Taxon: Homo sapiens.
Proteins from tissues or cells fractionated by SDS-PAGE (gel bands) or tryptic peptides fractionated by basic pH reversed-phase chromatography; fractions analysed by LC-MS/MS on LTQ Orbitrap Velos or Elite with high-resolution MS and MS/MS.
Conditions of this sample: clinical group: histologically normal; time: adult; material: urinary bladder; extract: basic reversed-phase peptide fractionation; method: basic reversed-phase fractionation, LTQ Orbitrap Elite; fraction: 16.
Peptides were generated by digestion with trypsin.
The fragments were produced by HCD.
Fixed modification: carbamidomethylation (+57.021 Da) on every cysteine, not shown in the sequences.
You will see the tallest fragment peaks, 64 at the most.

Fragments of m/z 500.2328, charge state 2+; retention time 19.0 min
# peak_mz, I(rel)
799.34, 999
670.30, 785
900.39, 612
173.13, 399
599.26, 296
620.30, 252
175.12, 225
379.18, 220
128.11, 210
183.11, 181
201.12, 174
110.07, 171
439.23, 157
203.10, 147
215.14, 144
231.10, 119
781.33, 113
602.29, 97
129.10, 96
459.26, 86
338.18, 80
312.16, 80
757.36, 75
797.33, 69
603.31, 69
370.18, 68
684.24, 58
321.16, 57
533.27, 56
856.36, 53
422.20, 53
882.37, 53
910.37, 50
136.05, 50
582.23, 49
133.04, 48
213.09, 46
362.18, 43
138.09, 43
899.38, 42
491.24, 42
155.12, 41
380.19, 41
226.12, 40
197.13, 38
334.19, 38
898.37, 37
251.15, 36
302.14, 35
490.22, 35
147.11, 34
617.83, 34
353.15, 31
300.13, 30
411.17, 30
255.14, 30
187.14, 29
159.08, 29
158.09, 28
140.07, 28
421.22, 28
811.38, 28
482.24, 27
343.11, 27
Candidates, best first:
1. VTEACTYR (prob. 0.99)
Mods: only the fixed ones; Mass error: +1.9 ppm; Bonds covered: 7 of 7; Protein match: Laminin subunit alpha-5 (LAMA5, O15230); Organism: Homo sapiens
Fragment ions:
| m/z | ion |
|---|---|
| 175.12 | y1 |
| 338.18 | y2 |
| 439.23 | y3 |
| 599.26 | y4 |
| 300.13 | y4²⁺ |
| 670.30 | y5 |
| 799.34 | y6 |
| 900.39 | y7 |
| 201.12 | b2 |
| 158.09 | y1-NH3 |
| 321.16 | y2-NH3 |
| 421.22 | y3-H2O |
| 422.20 | y3-NH3 |
| 582.23 | y4-NH3 |
| 781.33 | y6-H2O |
| 882.37 | y7-H2O |
| 183.11 | b2-H2O |
| 312.16 | b3-H2O |
| 173.13 | a2 |
| 203.10 | TE-CO internal |
| 213.09 | TE-H2O internal |
| 231.10 | TE internal |
| 302.14 | TEA internal |
| 133.04 | imm C(cam) |